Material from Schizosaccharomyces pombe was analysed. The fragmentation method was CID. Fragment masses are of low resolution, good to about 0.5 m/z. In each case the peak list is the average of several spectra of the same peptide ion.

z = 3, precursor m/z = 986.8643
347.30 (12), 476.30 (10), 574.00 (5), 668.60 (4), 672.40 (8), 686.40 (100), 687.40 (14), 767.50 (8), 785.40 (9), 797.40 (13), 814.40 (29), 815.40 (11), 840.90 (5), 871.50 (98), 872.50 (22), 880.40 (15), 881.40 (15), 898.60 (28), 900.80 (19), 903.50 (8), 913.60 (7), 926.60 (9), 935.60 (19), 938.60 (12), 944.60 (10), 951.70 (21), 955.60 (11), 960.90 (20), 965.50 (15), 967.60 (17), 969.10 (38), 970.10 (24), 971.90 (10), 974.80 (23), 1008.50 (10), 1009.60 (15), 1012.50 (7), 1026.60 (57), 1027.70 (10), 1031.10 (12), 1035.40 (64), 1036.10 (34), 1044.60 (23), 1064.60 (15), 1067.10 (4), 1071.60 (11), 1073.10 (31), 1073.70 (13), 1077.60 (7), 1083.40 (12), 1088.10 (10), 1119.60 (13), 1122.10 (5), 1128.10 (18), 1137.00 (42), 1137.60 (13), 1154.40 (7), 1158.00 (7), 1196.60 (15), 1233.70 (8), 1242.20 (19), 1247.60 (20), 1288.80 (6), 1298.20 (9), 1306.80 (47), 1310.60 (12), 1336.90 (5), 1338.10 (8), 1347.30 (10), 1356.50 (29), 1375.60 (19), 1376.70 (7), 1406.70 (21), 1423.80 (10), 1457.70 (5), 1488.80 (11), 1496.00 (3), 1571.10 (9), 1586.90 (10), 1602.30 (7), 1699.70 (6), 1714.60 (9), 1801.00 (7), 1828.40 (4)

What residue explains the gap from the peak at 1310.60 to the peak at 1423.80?
A gap of 113.20 fits leucine or isoleucine (L/I), residue mass 113.08.

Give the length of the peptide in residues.
The peptide has 29 residues.

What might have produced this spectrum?
  QASASNLLLGAGLNLFETSSLGQPLEVTK, 0.99

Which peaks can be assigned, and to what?
y6 at 686.40, y8 at 871.50, b21-H2O^2+ at 1035.40, b11 at 1026.60, b26^2+ at 1306.80, b23^2+ at 1137.00, b22^2+ at 1073.10, y7 at 814.40, b27^2+ at 1356.50, b9 at 898.60, b21^2+ at 1044.60, y8 M+1 at 872.50, b25^2+ at 1242.20, b19-H2O^2+ at 935.60, b23-H2O^2+ at 1128.10, b9-H2O at 880.40, b13 at 1196.60, b11-NH3 at 1009.60, y6 M+1 at 687.40, y7-NH3 at 797.40, b14 at 1310.60, y20^2+ at 1031.10, y3 at 347.30, y17^2+ or b10-NH3 at 938.60, b10 at 955.60, y7 M+1 at 815.40, y10 at 1071.60, b11-H2O at 1008.50, b19^2+ at 944.60, b27-H2O^2+ at 1347.30, y4 at 476.30, b11 M+1 at 1027.70, b15 at 1423.80, b8 at 785.40, b8-H2O at 767.50, b7 at 672.40, b18 at 1801.00, y26^2+ at 1336.90